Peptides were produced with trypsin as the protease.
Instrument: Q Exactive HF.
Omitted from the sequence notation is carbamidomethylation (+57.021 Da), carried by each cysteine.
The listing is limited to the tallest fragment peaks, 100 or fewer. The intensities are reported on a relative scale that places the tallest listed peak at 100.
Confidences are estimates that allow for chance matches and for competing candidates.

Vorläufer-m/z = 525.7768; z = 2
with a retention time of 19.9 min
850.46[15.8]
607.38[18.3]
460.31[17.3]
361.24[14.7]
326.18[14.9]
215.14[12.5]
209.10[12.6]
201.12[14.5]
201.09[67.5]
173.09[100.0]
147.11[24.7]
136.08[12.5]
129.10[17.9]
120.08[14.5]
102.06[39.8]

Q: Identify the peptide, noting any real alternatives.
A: EAM[+15.9949]KDVITK [very likely, 95%]

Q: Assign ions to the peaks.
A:
102.06  a1
129.10  y1-H2O
147.11  y1
173.09  a2
201.09  b2
215.14  int. IT
361.24  y3
460.31  y4
850.46  y7

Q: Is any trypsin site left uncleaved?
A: The chain stayed uncut after K4, which makes 1.